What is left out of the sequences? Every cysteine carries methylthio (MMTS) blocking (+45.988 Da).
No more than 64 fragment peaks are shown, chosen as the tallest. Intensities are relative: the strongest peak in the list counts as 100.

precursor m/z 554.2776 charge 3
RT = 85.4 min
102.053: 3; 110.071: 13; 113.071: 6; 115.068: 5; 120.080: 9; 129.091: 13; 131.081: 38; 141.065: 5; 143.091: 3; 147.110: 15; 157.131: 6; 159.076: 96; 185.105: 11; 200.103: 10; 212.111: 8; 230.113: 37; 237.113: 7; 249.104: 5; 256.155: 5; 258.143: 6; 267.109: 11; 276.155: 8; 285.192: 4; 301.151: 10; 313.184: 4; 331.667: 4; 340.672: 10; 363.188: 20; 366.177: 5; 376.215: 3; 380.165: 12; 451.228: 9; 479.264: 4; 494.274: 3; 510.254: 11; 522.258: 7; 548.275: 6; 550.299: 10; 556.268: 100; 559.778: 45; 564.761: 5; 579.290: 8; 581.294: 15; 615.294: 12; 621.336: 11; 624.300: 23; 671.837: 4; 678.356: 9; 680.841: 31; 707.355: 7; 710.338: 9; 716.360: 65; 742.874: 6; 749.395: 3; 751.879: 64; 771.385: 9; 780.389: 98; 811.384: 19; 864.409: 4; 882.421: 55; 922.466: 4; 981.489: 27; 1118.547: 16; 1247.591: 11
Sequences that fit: {"TGAAIEHVATEAFSEK": "99%"}
Molecular formula: C72H113N19O26
Calculated mass: 1659.8104 Da
Precursor mass error: +0.3 ppm
Explained intensity: 75%
Residues the ladder does not order: E15-K16
Interpreted peaks: 110.071 = Imm-H | 120.080 = Imm-F | 131.081 = a(2)+ | 141.065 = b(2)-H2O+ | 159.076 = b(2)+ | 200.103 = int(GAA) | 230.113 = b(3)+ | 258.143 = y(2)-H2O+ | 267.109 = int(EH) | 276.155 = y(2)+ | 301.151 = b(4)+ | 331.667 = b(7)-H2O++ | 340.672 = b(7)++ | 363.188 = y(3)+ | 366.177 = int(EHV) | 451.228 = int(AIEH) | 479.264 = int(IEHV) | 510.254 = y(4)+ | 548.275 = precursor-H2O+++ | 559.778 = y(10)++ | 581.294 = y(5)+ | 615.294 = y(11)-H2O++ | 624.300 = y(11)++ | 671.837 = y(12)-H2O++ | 680.841 = y(12)++ | 707.355 = y(13)-H2O++ | 710.338 = y(6)+ | 716.360 = y(13)++ | 742.874 = y(14)-H2O++ | 751.879 = y(14)++ | 771.385 = y(15)-H2O++ | 780.389 = y(15)++ | 811.384 = y(7)+ | 864.409 = y(8)-H2O+ | 882.421 = y(8)+ | 981.489 = y(9)+ | 1118.547 = y(10)+ | 1247.591 = y(11)+

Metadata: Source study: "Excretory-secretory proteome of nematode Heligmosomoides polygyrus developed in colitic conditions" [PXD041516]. organism=Heligmosomoides polygyrus bakeri. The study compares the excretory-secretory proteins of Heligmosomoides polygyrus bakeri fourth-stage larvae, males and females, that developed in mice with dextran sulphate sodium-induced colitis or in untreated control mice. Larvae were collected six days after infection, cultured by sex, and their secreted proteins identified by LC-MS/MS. L4 larvae collected 6 days post infection, cultured in vitro by sex; excretory-secretory proteins trypsin digested; LC-MS/MS on LTQ Orbitrap Elite (HCD); Mascot search against NCBInr Nematoda. The protease used was trypsin. Analysis was carried out on LTQ Orbitrap Elite.